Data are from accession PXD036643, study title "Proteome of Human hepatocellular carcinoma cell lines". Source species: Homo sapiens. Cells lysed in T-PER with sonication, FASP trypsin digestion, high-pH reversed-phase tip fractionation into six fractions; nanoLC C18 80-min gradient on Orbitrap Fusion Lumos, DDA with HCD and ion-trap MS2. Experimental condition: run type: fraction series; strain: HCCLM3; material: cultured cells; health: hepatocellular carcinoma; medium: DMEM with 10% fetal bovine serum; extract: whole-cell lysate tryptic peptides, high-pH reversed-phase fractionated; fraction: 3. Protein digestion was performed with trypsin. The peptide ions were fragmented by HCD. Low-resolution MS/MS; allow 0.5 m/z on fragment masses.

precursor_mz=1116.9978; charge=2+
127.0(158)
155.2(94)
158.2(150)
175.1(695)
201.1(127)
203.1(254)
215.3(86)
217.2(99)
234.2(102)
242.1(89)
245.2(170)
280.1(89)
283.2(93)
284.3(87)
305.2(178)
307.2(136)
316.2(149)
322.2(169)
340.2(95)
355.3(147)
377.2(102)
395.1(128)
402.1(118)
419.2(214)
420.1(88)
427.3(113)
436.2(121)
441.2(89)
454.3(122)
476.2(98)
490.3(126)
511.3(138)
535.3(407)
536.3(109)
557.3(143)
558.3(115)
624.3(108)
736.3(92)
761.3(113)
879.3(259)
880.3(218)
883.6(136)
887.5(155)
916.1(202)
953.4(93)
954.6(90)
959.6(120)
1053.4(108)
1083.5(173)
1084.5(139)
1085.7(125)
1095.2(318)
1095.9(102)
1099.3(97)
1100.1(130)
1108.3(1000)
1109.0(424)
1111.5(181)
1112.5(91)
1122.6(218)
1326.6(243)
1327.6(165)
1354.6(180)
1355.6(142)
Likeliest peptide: AMLSGPGQFAENETNEVNFR + a sodium ion in place of a proton (+21.982 Da) (site open)
P(correct): 90%
Not ruled out: none in contention
Protein: Elongin-C (ELOC, Q15369)
Matched peaks:
127.0(158) n/a
155.2(94) n/a
158.2(150) y1-NH3
175.1(695) y1 or a2
201.1(127) n/a
203.1(254) b2
215.3(86) n/a
217.2(99) n/a
234.2(102) n/a
242.1(89) n/a
245.2(170) n/a
280.1(89) n/a
283.2(93) n/a
284.3(87) n/a
305.2(178) y2-NH3
307.2(136) n/a
316.2(149) b3
322.2(169) y2
340.2(95) n/a
355.3(147) n/a
377.2(102) n/a
395.1(128) n/a
402.1(118) n/a
419.2(214) y3-NH3
420.1(88) n/a
427.3(113) n/a
436.2(121) y3
441.2(89) n/a
454.3(122) n/a
476.2(98) n/a
490.3(126) n/a
511.3(138) n/a
535.3(407) y4
536.3(109) y4 13C
557.3(143) b6
558.3(115) n/a
624.3(108) n/a
736.3(92) n/a
761.3(113) y6-NH3
879.3(259) n/a
880.3(218) n/a
883.6(136) n/a
887.5(155) y15++
916.1(202) y16++
953.4(93) n/a
954.6(90) n/a
959.6(120) y17++
1053.4(108) n/a
1083.5(173) a11
1084.5(139) n/a
1085.7(125) n/a
1095.2(318) n/a
1095.9(102) n/a
1099.3(97) n/a
1100.1(130) n/a
1108.3(1000) p-H2O++
1109.0(424) n/a
1111.5(181) b11
1112.5(91) b11 13C
1122.6(218) y9
1326.6(243) y11-H2O or a13
1327.6(165) n/a
1354.6(180) b13
1355.6(142) b13 13C